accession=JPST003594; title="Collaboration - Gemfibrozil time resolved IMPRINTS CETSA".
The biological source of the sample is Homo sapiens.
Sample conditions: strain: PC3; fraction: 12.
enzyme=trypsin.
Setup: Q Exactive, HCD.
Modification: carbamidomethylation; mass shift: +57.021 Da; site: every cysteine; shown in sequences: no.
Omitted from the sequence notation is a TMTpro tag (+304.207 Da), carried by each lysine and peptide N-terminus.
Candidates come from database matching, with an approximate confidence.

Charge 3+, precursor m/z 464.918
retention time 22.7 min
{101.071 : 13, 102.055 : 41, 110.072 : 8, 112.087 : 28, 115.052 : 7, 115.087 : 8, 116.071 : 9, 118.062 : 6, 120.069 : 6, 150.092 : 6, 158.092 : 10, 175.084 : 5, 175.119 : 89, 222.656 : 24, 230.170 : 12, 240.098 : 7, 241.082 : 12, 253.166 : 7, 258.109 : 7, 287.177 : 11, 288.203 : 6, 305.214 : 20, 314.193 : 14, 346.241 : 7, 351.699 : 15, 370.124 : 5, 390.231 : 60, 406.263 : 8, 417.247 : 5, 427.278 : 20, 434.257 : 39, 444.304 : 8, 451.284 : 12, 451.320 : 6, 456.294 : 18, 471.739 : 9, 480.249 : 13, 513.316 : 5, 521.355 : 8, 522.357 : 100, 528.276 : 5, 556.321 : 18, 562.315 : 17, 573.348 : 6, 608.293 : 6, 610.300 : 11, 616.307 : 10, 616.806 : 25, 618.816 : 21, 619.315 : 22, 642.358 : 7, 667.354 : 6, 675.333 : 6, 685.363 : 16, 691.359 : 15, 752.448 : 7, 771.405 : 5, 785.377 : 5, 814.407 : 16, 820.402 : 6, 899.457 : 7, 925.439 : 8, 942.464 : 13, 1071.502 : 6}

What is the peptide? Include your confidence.
1. EQEEELRR	0.99

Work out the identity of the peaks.
imm Q = 101.07 | imm E = 102.06 | imm R-NH3 = 112.09 | y1-NH3 = 158.09 | y1 = 175.12 | y3(2+) = 222.66 | y4(2+) = 287.18 | cleaved tag = 305.21 | y2-NH3 = 314.19 | y5(2+) = 351.70 | a1 = 406.26 | y3-NH3 = 427.28 | b1 = 434.26 | y3 = 444.30 | y7-NH3(2+) = 471.74 | y7(2+) = 480.25 | internal-EELR = 528.28 | y4-NH3 = 556.32 | b2 = 562.32 | y4 = 573.35 | y5-NH3 = 685.36 | b3 = 691.36 | y6-NH3 = 814.41 | b4 = 820.40 | y7-NH3 = 942.46

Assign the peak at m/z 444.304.
The signal at m/z 444.304 is annotated y3: the last 3 residues (LRR), charge 1+.

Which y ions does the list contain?
y1, y3, y4, y5 and y7.